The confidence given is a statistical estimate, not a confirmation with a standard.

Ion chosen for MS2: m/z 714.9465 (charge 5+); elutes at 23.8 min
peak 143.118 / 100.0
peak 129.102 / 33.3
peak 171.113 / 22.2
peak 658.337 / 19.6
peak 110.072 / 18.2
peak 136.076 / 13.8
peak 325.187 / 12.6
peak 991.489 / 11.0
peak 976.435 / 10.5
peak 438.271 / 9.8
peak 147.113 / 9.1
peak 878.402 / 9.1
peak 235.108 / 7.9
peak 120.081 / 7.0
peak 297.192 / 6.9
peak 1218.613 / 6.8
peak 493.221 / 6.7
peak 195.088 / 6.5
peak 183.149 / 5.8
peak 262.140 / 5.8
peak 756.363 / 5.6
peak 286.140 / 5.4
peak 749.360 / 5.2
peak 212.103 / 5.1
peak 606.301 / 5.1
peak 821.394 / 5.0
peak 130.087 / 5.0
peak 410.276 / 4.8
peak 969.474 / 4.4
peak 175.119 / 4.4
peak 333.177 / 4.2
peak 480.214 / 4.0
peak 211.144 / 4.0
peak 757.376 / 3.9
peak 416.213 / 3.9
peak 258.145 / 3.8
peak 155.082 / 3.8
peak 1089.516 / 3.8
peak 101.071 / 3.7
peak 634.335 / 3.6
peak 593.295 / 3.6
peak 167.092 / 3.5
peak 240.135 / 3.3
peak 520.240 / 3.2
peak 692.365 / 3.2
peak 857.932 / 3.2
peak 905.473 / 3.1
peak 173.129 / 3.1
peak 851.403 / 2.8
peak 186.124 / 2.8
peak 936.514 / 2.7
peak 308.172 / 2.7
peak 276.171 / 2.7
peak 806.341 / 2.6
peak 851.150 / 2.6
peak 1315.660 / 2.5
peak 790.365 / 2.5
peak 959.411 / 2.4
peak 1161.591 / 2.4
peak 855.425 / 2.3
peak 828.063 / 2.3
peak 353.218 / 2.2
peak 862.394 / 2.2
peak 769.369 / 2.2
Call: GIDFKEDGNILGHK[+57.0215]LEYNYNSHNVYIM[+15.9949]ADK [0.15]; else GIDFKEDGNILGH[+57.0215]KLEYNYNSHNVYIM[+15.9949]ADK [0.10]; else GIDFKEDGNILGHKLEYNYNSH[+57.0215]NVYIM[+15.9949]ADK [0.10]
Peak annotations, assuming the first: 110.072 is immonium H; 120.081 is immonium F; 129.102 is y1-H2O; 130.087 is y1-NH3; 136.076 is immonium Y; 143.118 is a2; 147.113 is y1; 167.092 is y3^2+; 171.113 is b2; 195.088 is internal GH; 258.145 is a3; 262.140 is y2; 276.171 is internal FK; 286.140 is b3; 308.172 is internal LGH; 333.177 is y3; 416.213 is y4-CH4SO; 480.214 is y4; 520.240 is internal DFKE; 593.295 is y5; 692.365 is y6-CH4SO; 756.363 is y6; 790.365 is y19^3+; 828.063 is y20^3+; 855.425 is y7; 862.394 is b8; 905.473 is y8-CH4SO; 959.411 is b9-NH3; 969.474 is y8; 976.435 is b9; 1089.516 is b10

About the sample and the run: The sample under study is from Homo sapiens. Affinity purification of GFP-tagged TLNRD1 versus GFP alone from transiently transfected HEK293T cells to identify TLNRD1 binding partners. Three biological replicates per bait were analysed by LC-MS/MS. Experimental condition: strain: HEK293T; material: cell lysate; genotype: transient expression of GFP-TLNRD1; treatment: GFP-TLNRD1 bait; medium: DMEM with 10% fetal bovine serum; extract: GFP-Trap pulldown. Proteins were cut into peptides with trypsin. Data were collected with HCD fragmentation on Orbitrap Fusion Lumos.